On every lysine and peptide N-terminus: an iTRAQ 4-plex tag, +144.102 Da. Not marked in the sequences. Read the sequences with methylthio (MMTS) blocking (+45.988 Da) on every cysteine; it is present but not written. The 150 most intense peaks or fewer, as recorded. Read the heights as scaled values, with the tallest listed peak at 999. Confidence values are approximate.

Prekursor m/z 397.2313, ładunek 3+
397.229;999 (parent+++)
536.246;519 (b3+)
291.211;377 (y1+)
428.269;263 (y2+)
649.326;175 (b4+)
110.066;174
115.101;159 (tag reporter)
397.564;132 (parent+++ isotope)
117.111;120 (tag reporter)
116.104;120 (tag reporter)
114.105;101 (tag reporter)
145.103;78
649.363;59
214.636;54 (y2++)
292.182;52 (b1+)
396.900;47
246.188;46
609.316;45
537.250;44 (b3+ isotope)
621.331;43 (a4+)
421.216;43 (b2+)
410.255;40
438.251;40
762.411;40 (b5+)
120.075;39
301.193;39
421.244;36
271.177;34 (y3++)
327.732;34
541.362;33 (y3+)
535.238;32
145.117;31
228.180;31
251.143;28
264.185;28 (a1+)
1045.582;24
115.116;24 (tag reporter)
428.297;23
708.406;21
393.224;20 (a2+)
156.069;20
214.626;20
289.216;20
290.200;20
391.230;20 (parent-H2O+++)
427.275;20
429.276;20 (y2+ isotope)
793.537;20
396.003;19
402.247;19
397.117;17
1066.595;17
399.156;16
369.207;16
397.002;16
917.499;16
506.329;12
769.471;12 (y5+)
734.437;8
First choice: FEDLLHK 0.99
PTMs: only the fixed ones; Monoisotopic mass: 1188.6746 Da; Mass error: -2.2 ppm; Bond coverage: 6 of 6; Order not shown by the fragments: none

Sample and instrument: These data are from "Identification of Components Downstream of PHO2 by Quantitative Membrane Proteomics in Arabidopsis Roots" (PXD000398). The origin of the sample is Arabidopsis thaliana. Sample conditions: material: root; fraction: SCX fraction 48. Digestion protease: trypsin. Instrument used: TripleTOF 5600.